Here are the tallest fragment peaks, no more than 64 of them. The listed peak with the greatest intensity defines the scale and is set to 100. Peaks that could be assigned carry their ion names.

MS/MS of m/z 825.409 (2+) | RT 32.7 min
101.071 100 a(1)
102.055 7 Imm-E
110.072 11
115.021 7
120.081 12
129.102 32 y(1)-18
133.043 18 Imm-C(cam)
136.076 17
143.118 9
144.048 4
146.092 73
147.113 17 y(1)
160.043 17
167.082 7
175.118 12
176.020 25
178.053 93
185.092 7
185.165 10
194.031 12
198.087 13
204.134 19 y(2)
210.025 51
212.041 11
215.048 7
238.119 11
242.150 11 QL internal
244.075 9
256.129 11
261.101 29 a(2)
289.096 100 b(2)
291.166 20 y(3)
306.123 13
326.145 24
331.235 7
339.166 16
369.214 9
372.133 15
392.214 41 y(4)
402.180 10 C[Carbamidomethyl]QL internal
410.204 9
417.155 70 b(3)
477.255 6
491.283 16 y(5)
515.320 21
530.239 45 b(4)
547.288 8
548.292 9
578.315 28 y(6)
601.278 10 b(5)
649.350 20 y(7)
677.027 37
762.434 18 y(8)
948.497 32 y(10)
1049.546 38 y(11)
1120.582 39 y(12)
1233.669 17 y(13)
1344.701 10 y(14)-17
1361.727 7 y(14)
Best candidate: [Carbamidomethyl]-AC[Carbamidomethyl]QLATGELASVTSGK
Assignment confidence: 0.90
Mods: carbamidomethylation on the N-terminus and carbamidomethylation on C2
Molecular formula: C67H116N20O26S
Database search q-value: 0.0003
Neutral mass: 1648.803 Da

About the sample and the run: Species of origin: Macrostomum lignano. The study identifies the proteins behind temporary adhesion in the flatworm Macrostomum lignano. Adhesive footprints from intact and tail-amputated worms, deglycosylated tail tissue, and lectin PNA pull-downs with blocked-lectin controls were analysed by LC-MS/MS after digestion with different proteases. Sample details: strain: DV1; material: adhesive footprints. The protein sample was treated with trypsin for digestion. MS/MS on Q Exactive, fragmentation by HCD.